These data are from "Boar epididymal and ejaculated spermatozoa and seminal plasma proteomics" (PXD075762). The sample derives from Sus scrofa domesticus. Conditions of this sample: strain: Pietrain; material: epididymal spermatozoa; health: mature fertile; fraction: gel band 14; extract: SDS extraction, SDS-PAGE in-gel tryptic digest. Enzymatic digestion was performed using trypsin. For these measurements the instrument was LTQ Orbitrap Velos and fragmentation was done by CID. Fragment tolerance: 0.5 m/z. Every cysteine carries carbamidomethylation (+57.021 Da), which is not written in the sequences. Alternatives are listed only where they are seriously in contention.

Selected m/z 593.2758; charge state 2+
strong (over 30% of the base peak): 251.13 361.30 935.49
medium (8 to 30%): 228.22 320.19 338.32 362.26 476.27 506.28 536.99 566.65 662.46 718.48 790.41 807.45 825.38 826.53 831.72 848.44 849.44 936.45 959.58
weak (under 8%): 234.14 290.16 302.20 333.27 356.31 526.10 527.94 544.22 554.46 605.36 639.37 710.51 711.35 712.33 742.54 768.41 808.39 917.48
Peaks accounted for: 361.30 [y2 +WR], 476.27 [y3 +D], 662.46 [y5 +AD], 848.44 [y6 +W], 935.49 [y7 +S], 536.99 [y8++ +H], 251.13 [b2 +LH], 338.32 [b3 +S], 710.51 [b6 +WAD], 825.38 [b7 +D], 917.48 [y7-H2O], 527.94 [y8-H2O++], 320.19 [b3-H2O], 506.28 [b4-H2O], 807.45 [b7-H2O], 362.26 [y2 isotope], 808.39 [b7-H2O isotope], 826.53 [b7 isotope], 849.44 [y6 isotope], 936.45 [y7 isotope]
ID: LHSWADDWR
Certainty: 0.99
Formula: C54H72N16O15
Precursor error: +0.6 ppm
Bond coverage: 6 of 8
Precursor neutral mass: 1184.537 Da